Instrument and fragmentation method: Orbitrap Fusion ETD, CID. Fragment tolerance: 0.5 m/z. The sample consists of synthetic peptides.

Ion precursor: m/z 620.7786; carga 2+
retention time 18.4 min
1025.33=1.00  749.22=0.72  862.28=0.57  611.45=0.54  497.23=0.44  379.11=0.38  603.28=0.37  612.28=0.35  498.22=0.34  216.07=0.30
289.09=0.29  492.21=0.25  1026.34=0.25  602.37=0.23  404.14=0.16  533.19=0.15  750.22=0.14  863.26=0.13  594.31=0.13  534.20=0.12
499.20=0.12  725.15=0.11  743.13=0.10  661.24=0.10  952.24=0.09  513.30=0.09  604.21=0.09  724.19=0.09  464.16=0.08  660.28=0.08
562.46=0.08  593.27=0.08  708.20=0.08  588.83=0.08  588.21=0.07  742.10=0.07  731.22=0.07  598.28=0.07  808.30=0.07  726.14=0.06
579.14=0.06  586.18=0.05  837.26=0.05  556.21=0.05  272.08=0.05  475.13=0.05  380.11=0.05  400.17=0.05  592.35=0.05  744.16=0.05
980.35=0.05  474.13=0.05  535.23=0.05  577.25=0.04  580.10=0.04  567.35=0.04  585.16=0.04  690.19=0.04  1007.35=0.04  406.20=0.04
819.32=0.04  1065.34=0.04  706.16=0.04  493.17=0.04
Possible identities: {"SQYLESEDNR": "very high, 99%"}
Explained intensity: 64%
Backbone bonds with an ion: 7 of 9
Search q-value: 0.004
Precursor neutral mass: 1239.543 Da
Termini: one end was not made by the enzyme
Residues the ladder does not order: E5-S6, N9-R10
Peak identities: 216.07 is b2, 272.08 is y2-NH3, 289.09 is y2, 379.11 is b3, 380.11 is b3 isotope, 404.14 is y3, 464.16 is a4, 474.13 is b4-H2O, 475.13 is b4-NH3, 492.21 is b4, 493.17 is b4 isotope, 513.30 is y8++, 533.19 is y4, 577.25 is y9++, 593.27 is a5, 603.28 is b5-H2O or y5-NH3, 611.45 is prec-H2O++, 690.19 is b6-H2O, 708.20 is b6, 731.22 is y6-H2O, 749.22 is y6, 750.22 is y6 isotope, 819.32 is b7-H2O, 837.26 is b7, 862.28 is y7, 863.26 is y7 isotope, 952.24 is b8, 1007.35 is y8-H2O, 1025.33 is y8, 1026.34 is y8 isotope